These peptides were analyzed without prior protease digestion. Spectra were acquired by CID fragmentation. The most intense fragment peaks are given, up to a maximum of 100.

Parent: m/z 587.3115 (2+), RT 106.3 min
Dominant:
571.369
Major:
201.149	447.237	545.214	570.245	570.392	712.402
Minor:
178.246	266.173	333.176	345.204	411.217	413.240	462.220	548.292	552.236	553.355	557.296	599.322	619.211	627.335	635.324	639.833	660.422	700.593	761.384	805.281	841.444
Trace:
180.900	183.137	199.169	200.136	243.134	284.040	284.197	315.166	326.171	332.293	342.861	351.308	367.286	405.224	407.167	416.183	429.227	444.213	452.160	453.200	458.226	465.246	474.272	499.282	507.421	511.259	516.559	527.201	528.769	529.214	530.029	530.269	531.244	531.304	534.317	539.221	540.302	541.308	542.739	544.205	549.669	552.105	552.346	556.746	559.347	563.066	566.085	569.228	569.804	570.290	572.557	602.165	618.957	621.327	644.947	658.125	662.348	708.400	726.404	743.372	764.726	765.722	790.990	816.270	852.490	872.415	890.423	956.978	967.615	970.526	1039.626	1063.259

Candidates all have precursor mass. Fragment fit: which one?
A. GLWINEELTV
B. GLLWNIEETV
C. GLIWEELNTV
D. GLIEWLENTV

Pick D, GLIEWLENTV. Matched b and y ions: 0 for A, 2 for B, 5 for C and 9 for D.

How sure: almost certain
Peaks accounted for: 712.40 is b6, 599.32 is b5, 841.44 is b7, 462.22 is y4, 761.38 is y6, 557.30 is y5-H2O, 413.24 is b4, 333.18 is y3, 872.42 is y7-H2O, 890.42 is y7, 284.20 is b3, 315.17 is y3-H2O, 444.21 is y4-H2O, 743.37 is y6-H2O